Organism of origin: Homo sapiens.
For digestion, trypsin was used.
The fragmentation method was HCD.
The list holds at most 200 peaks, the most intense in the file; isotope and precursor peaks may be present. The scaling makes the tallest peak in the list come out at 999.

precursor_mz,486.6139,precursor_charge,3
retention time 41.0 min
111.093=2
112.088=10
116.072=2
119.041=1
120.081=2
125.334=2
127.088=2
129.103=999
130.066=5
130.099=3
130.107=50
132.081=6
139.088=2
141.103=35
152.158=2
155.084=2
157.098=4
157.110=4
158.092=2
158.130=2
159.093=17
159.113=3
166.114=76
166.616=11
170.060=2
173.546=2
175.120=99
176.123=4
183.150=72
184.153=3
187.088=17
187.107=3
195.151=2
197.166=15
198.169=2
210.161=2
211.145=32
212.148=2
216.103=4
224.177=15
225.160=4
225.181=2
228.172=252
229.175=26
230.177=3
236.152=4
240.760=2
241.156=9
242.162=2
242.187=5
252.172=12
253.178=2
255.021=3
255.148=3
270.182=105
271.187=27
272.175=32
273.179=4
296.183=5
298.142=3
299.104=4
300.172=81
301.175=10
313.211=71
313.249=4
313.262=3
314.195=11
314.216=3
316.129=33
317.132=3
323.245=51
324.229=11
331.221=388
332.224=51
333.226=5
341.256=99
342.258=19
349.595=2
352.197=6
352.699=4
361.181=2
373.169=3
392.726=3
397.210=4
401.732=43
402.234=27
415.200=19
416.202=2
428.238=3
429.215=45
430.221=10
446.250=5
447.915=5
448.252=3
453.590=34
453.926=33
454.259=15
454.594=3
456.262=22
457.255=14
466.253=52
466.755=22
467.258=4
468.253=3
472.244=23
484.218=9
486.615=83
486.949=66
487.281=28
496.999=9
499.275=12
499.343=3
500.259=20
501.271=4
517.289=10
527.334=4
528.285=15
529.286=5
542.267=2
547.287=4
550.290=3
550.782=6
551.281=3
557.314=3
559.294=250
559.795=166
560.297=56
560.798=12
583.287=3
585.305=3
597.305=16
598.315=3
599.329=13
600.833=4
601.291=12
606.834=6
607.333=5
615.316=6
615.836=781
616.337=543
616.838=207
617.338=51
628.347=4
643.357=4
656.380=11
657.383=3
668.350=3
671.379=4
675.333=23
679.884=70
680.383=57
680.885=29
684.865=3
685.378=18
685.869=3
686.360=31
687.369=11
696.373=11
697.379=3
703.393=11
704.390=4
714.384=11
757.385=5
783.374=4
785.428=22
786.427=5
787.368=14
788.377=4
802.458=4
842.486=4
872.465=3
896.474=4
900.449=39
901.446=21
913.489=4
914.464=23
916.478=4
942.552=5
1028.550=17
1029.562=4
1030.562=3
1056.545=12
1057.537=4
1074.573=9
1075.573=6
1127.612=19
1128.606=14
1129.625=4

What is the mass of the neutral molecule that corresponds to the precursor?
1456.820 Da, where the mass equals 3 times (m/z − 1.00728).

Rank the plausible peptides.
  VKLWEVSVADRR: 99%

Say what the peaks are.
112.088 is immonium R-NH3, 157.110 is y1-H2O, 158.092 is y1-NH3, 159.093 is immonium W, 159.113 is int(VS-CO), 166.114 is y2²⁺, 166.616 is y2²⁺ isotope, 175.120 is y1, 176.123 is y1 isotope, 187.107 is int(VS), 210.161 is b2-H2O, 211.145 is b2-NH3, 212.148 is b2-NH3 isotope, 228.172 is b2, 229.175 is b2 isotope, 230.177 is b2 2nd isotope, 242.187 is int(KL), 272.175 is int(LW-CO), 273.179 is int(LW-CO) isotope, 300.172 is int(LW), 301.175 is int(LW) isotope, 313.211 is y2-H2O, 313.262 is a3, 314.195 is y2-NH3, 316.129 is int(WE), 317.132 is int(WE) isotope, 323.245 is b3-H2O, 324.229 is b3-NH3, 331.221 is y2, 332.224 is y2 isotope, 333.226 is y2 2nd isotope, 341.256 is b3, 342.258 is b3 isotope, 352.197 is y6²⁺, 352.699 is y6²⁺ isotope, 392.726 is y7-H2O²⁺, 401.732 is y7²⁺, 402.234 is y7²⁺ isotope, 415.200 is int(WEV), 416.202 is int(WEV) isotope, 428.238 is y3-H2O, 429.215 is int(LWE), 430.221 is int(LWE) isotope, 446.250 is y3, 453.590 is y11³⁺, 453.926 is y11³⁺ isotope, 454.259 is y11³⁺ 2nd isotope, 454.594 is y11³⁺ 3rd isotope, 466.253 is y8²⁺, 466.755 is y8²⁺ isotope, 467.258 is y8²⁺ 2nd isotope, 486.615 is parent³⁺, 486.949 is parent³⁺ isotope, 487.281 is parent³⁺ 2nd isotope, 499.275 is y4-H2O, 499.343 is a4, 500.259 is y4-NH3, 517.289 is y4, 527.334 is b4, 528.285 is int(LWEV), 529.286 is int(LWEV) isotope, 550.290 is y9-H2O²⁺, 550.782 is y9-NH3²⁺, 551.281 is y9-NH3²⁺ isotope, 557.314 is int(KLWE), 559.294 is y9²⁺, 559.795 is y9²⁺ isotope, 560.297 is y9²⁺ 2nd isotope, 560.798 is y9²⁺ 3rd isotope, 599.329 is y5-NH3, 606.834 is y10-H2O²⁺, 607.333 is y10-H2O²⁺ isotope, 615.836 is y10²⁺, 616.337 is y10²⁺ isotope, 616.838 is y10²⁺ 2nd isotope, 617.338 is y10²⁺ 3rd isotope, 656.380 is b5, 657.383 is b5 isotope, 679.884 is y11²⁺, 680.383 is y11²⁺ isotope, 680.885 is y11²⁺ 2nd isotope, 685.378 is y6-H2O, 686.360 is y6-NH3, 687.369 is y6-NH3 isotope, 703.393 is y6, 704.390 is y6 isotope, 785.428 is y7-NH3, 786.427 is y7-NH3 isotope, 802.458 is y7, 842.486 is b7, 913.489 is y8-H2O, 1127.612 is b10, 1128.606 is b10 isotope